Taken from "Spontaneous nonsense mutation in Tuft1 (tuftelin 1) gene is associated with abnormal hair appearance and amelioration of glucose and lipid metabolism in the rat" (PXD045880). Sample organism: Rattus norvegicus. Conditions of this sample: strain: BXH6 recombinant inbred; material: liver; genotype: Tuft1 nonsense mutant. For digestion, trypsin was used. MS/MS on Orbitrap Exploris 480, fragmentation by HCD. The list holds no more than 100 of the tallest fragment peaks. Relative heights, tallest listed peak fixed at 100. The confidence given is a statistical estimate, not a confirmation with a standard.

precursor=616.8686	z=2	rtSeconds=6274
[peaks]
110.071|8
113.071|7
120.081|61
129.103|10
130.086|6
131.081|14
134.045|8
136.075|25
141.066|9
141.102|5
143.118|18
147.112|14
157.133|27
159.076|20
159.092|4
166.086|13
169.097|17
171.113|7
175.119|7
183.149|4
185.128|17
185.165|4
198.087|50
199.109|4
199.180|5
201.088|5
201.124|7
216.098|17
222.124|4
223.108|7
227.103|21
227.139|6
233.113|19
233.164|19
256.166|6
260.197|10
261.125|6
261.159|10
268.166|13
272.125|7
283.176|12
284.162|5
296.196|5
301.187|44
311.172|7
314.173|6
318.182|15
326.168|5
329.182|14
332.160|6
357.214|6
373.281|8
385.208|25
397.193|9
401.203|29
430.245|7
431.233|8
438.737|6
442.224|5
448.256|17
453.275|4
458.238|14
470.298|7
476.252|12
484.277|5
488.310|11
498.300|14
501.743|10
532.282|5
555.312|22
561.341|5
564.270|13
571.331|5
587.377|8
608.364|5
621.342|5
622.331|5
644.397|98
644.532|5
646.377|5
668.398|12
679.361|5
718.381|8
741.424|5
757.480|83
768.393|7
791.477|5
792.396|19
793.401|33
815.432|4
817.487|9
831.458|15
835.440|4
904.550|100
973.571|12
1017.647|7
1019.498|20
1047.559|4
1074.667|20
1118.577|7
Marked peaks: F immonium at 120.081; y1-H2O at 129.103; y1-NH3 at 130.086; a2 at 131.081; b2-H2O at 141.066; internal-GL-CO at 143.118; y1 at 147.112; b2 at 159.076; internal-GL at 171.113; b3-H2O at 198.087; b3 at 216.098; internal-LF-CO at 233.164; y2 at 260.197; internal-LF at 261.159; internal-GVD at 272.125; a4 at 301.187; b4-H2O at 311.172; internal-GLF at 318.182; b4 at 329.182; y3 at 373.281; internal-IGVD at 385.208; a5 at 448.256; b5-H2O at 458.238; y4-H2O at 470.298; b5 at 476.252; y4 at 488.310; y5 at 587.377; y6 at 644.397; y7 at 757.480; y8 at 904.550; y10 at 1074.667
Best hit: GTGLFIGVDLIK [0.99]
Formula: C58H97N13O16 | Precursor mass error: +4.1 ppm | Share of listed intensity explained: 54% | Residues whose order the peaks leave open: G1-T2